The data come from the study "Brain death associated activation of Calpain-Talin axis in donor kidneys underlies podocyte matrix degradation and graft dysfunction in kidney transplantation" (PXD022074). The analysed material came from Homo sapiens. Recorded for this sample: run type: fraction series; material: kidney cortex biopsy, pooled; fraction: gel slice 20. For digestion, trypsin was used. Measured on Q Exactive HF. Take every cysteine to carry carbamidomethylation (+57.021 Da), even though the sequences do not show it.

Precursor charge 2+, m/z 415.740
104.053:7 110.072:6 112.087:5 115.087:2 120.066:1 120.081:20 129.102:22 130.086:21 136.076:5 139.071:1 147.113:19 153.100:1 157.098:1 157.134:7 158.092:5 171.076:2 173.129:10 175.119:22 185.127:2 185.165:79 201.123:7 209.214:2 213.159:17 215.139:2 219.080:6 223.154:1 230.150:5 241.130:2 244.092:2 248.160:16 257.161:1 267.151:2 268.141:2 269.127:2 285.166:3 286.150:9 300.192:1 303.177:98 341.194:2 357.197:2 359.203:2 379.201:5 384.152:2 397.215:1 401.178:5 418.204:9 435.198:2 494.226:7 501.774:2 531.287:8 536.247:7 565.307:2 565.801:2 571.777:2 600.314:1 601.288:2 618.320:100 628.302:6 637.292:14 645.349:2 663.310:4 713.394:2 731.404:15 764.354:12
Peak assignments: 175.119 = y1 +R, 303.177 = y2 +Q, 418.204 = y3 +D, 531.287 = y4 +I, 618.320 = y5 +S, 731.404 = y6 +L, 213.159 = b2 +VL, 300.192 = b3 +S, 158.092 = y1-NH3, 285.166 = y2-H2O, 286.150 = y2-NH3, 401.178 = y3-NH3, 600.314 = y5-H2O, 601.288 = y5-NH3, 713.394 = y6-H2O, 357.197 = y6-H2O++, 185.165 = a2, 173.129 = LS-CO internal, 201.123 = LS internal, 244.092 = DQ internal, 112.087 = imm. R-NH3
Candidates, best first:
1. VLSIDQR [confident, 99%]
Calculated monoisotopic mass: 829.4658 Da
Bond coverage: 6 of 6
From protein: Protein archease (ZBTB8OS, Q8IWT0)
Species: Homo sapiens
Observed mass: 829.465 Da